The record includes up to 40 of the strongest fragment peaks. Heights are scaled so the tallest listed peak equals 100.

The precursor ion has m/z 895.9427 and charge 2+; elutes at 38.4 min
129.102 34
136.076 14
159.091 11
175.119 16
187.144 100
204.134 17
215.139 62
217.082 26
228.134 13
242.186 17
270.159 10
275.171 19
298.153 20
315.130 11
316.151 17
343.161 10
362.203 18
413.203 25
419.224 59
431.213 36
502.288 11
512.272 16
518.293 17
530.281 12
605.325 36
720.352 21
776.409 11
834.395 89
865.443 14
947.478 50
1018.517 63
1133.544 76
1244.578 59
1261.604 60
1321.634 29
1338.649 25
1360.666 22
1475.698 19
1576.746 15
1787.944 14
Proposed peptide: TLTDVQDAINDSVGSAGK - very high, 99%
Formula: C73H123N21O31 | Calculated mass: 1789.8694 Da | Cleavages seen: 15 of 17 | Protein match: Rhodanese domain-containing protein (LOC112282921, A0A7I4DPW0) | Position in protein: 252-269 | Order not shown by the fragments: T1-L2, G17-K18
Matched peaks:
mz,ion
187.144,a2
834.395,y9
1133.544,y12
1018.517,y11
215.139,b2
1261.604,y13
1244.578,y13-NH3
419.224,y5
947.478,y10
431.213,b4
605.325,y7
129.102,y1-H2O
217.082,int(TD)
413.203,b4-H2O
1360.666,y14
720.352,y8
1475.698,y15
275.171,y3
362.203,y4
316.151,int(TDV)
518.293,y6
204.134,y2
512.272,b5-H2O
1576.746,y16
228.134,int(VQ)
530.281,b5
315.130,int(QDA)
502.288,a5
343.161,int(DVQ)

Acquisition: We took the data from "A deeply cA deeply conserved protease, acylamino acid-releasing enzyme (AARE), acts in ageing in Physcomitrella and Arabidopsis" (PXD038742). Peptides were generated by digestion with trypsin. Instrument for these spectra: Q Exactive.